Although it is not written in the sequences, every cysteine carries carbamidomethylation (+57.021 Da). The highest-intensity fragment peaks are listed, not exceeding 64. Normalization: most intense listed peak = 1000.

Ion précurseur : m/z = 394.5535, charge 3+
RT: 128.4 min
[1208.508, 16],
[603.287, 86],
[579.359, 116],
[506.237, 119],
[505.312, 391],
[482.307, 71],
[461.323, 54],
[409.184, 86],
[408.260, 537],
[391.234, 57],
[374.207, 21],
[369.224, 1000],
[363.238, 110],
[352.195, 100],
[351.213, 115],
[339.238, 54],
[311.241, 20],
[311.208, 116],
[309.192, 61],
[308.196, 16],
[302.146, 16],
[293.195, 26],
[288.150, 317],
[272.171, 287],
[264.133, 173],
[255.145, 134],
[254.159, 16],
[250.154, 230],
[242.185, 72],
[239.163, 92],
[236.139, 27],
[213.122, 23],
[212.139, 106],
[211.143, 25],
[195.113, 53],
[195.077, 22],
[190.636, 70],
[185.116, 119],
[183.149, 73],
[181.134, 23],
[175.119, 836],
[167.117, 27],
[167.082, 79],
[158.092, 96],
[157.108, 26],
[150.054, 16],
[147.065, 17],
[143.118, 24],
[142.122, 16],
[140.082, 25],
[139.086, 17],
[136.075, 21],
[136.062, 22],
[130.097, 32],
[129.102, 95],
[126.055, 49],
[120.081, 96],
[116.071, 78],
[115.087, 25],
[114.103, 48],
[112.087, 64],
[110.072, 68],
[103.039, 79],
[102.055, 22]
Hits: {"KLS[Phospho]PPPLPPR": "99%"}
Elemental formula: C52H89N14O15P
Intensity explained: 66%
Bond coverage: 8 of 9
Protein's organism: Homo sapiens
Fragment matches:
175.12 → y1
272.17 → y2
369.22 → y3
185.12 → y3^2
482.31 → y4
579.36 → y5
242.19 → b2
409.18 → b3
506.24 → b4
603.29 → b5
302.15 → b5^2
157.11 → y1-H2O
158.09 → y1-NH3
254.16 → y2-H2O
255.15 → y2-NH3
351.21 → y3-H2O
352.20 → y3-NH3
311.21 → b3-H3PO4
408.26 → b4-H3PO4
505.31 → b5-H3PO4
167.12 → int PP-CO
183.15 → int PL-CO
195.11 → int PP
211.14 → int PL
308.20 → int PPL
112.09 → immonium R-NH3

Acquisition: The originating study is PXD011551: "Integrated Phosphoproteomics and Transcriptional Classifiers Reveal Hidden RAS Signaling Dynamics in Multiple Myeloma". The origin of the sample is Homo sapiens. Recorded for this sample: health: multiple myeloma; strain: AMO-1; extract: phosphopeptide enrichment (Fe3+-IMAC). The protease here was trypsin. Measured on Q Exactive Plus (HCD).